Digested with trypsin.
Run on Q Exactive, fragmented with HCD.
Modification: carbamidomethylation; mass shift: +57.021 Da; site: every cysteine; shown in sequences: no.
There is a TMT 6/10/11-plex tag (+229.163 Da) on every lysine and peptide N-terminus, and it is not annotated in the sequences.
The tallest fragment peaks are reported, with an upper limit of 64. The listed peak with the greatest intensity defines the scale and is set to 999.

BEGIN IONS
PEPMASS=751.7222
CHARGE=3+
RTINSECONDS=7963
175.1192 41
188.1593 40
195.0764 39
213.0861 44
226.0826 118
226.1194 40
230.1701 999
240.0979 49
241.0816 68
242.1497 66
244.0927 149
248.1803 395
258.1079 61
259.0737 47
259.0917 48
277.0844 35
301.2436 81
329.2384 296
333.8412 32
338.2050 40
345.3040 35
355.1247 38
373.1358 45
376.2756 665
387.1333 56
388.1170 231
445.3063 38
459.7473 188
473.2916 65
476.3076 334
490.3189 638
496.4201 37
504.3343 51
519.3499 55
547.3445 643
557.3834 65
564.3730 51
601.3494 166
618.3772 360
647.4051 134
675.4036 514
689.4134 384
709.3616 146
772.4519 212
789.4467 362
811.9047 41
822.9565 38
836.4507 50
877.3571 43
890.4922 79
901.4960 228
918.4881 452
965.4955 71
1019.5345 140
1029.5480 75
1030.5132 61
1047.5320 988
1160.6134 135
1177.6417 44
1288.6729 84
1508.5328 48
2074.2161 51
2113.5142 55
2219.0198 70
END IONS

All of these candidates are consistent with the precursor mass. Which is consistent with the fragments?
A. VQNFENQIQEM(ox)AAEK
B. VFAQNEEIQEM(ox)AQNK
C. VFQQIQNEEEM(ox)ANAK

VFAQNEEIQEM(ox)AQNK, option B.

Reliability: 99%
Assignments: y1 +K (376.2756), y2 +N (490.3189), y3 +Q (618.3772), y4 +A (689.4134), y5 +M(ox) (836.4507), y6 +E (965.4955), b1 +V (329.2384), b2 +F (476.3076), b3 +A (547.3445), b4 +Q (675.4036), b5 +N (789.4467), b6 +E (918.4881), b7 +E (1047.5320), b8 +I (1160.6134), b9 +Q (1288.6729), y2-NH3 (473.2916), y3-NH3 (601.3494), y5-CH4SO (772.4519), y6-CH4SO (901.4960), y7-CH4SO (1029.5480), b7-NH3 (1030.5132), a1 (301.2436), a3 (519.3499), a4 (647.4051), a6 (890.4922), a7 (1019.5345), internal NE-H2O (226.0826), internal QE-H2O (240.0979), internal EE-H2O (241.0816), internal IQ (242.1497), internal NE (244.0927), internal QE (258.1079), internal EM(ox)-H2O (259.0737), internal EE (259.0917), internal EM(ox) (277.0844), internal NEE-H2O (355.1247), internal NEE (373.1358), cleaved tag (230.1701)